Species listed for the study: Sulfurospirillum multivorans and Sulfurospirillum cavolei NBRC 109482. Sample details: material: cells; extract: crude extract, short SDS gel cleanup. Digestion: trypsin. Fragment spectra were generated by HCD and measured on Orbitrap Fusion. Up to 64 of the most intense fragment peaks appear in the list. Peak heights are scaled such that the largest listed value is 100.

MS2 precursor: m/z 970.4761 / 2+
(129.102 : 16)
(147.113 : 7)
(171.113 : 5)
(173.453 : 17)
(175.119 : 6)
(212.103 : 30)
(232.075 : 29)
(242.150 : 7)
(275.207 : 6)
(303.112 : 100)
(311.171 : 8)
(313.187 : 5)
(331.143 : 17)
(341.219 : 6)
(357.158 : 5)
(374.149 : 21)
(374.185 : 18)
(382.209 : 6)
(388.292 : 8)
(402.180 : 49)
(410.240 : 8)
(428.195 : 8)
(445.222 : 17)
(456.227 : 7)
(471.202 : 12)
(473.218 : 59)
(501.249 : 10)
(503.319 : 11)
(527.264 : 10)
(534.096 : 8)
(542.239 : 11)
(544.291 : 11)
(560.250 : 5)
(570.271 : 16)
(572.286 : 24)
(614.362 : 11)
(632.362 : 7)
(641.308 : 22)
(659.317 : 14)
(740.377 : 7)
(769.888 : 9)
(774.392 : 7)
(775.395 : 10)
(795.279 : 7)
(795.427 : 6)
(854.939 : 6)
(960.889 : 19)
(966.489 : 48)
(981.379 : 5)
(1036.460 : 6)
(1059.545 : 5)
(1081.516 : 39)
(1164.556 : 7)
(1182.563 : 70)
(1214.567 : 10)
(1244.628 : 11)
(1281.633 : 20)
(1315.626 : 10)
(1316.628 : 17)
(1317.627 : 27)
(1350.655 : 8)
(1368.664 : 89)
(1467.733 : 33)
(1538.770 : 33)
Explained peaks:
147.113	y1
275.207	y2
388.292	y3
503.319	y4
632.362	y5
795.427	y6
966.489	y8
1081.516	y9
1182.563	y10
1281.633	y11
1368.664	y12
1467.733	y13
1538.770	y14
769.888	y14^2
854.939	y16^2
232.075	b2
303.112	b3
402.180	b4
473.218	b5
572.286	b6
659.317	b7
129.102	y1-18
1164.556	y10-18
1350.655	y12-18
740.377	b8-18
374.185	a4
445.222	a5
544.291	a6
171.113	int AV
242.150	int AVA
331.143	int C[+57.0215]AV
341.219	int AVAV
ID: AC[+57.0215]AVAVSVTN[+0.9840]GNYEDLKK, 99%
Explained intensity: 68%
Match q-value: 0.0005
Order not shown by the fragments: A1-C2, G11-N12